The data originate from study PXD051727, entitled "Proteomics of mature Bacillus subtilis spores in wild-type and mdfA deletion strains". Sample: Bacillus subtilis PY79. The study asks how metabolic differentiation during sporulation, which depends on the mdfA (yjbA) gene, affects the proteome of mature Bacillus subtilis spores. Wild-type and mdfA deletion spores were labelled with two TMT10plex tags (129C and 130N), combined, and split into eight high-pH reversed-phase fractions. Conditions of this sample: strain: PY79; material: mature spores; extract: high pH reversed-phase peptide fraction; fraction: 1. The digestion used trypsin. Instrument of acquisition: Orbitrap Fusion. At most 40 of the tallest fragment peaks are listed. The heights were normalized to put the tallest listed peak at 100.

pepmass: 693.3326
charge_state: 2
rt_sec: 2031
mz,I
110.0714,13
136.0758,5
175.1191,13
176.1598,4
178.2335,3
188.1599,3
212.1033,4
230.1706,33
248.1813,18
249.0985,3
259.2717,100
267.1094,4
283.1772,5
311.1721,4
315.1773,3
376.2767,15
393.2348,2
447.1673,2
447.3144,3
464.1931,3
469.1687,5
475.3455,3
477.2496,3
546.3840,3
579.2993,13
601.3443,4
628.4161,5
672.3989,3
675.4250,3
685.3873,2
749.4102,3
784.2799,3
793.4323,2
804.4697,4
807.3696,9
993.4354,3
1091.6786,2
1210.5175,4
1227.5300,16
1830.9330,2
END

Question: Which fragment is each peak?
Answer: y1 +R at 175.12; y3 +C(cam)E at 464.19; y6 +ITE at 807.37; y8 +AD at 993.44; b1 +(tmt)-Y at 393.23; b3 +AD at 579.30; b5 +IT at 793.43; y3-NH3 at 447.17; imm. Y at 136.08; cleaved tag at 230.17

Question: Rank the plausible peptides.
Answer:
- (tmt)-YADITEC(cam)ER, probability 0.99